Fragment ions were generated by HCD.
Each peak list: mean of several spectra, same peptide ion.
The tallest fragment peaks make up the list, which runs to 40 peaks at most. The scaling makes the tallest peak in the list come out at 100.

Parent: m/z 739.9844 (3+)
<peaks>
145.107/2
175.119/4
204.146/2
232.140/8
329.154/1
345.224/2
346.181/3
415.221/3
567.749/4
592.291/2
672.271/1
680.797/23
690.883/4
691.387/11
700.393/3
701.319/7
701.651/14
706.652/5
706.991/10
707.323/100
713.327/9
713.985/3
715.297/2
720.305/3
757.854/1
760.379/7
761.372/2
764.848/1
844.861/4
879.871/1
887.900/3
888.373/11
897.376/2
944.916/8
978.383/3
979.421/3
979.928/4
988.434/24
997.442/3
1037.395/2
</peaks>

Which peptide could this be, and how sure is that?
(itraq4)-SISC(cam)VS(ph)PEREENMENGR
Reliability: near certain, 99%
Also possible: none found

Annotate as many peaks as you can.
| m/z | ion |
|---|---|
| 145.107 | intact tag |
| 175.119 | y1 |
| 204.146 | a1 |
| 232.140 | b1 |
| 329.154 | y3-17 |
| 345.224 | b2 |
| 346.181 | y3 |
| 567.749 | y9(2+) |
| 592.291 | b4 |
| 680.797 | y11(2+) |
| 707.323 | precursor-98(3+) |
| 715.297 | y12-98(2+) |
| 720.305 | y6 |
| 757.854 | b12-98(2+) |
| 760.379 | b6-98 |
| 761.372 | b6-98 iso1 |
| 764.848 | y13-98(2+) |
| 844.861 | y14-98(2+) |
| 887.900 | b14-98(2+) |
| 888.373 | y15-98(2+) |
| 944.916 | b15-98(2+) |
| 978.383 | y8 |

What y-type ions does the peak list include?
y1, y3, y6, y8, y9 and y11.